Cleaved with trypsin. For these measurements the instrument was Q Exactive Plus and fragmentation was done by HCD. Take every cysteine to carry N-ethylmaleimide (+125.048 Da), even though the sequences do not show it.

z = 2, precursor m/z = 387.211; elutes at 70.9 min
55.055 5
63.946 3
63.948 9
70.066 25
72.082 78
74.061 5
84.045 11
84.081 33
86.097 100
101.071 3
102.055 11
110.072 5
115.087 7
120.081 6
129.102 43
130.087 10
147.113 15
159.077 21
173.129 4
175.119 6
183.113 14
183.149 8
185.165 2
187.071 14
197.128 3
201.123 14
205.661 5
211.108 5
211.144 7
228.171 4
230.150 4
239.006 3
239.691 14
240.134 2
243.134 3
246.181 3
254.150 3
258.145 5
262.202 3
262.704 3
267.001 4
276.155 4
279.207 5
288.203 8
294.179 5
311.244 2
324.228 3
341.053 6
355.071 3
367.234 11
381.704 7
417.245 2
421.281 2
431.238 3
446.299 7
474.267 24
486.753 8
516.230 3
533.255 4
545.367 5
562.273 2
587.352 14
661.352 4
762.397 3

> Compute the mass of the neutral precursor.
Neutral mass = 2 × (m/z − 1.00728) = 772.407 Da.

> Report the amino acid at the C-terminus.
That is lysine (K).

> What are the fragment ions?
{"147.113": "y1", "417.245": "y4", "474.267": "y5", "587.352": "y6", "294.179": "y6^2", "187.071": "b2", "129.102": "y1-18", "130.087": "y1-17", "258.145": "y2-17", "102.055": "a1", "159.077": "a2", "84.045": "Imm-E-18", "84.081": "Imm-K-17", "86.097": "Imm-L/I", "101.071": "Imm-Q"}

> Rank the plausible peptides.
  EGLGAAQK - 0.90

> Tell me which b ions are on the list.
b2.

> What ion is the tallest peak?
The ion observed at m/z 86.097 is Imm-L/I. It represents the immonium ion of leucine or isoleucine.

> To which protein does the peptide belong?
CCR4-NOT transcription complex subunit 3 (Not3, Q7K126), residues 111 to 118.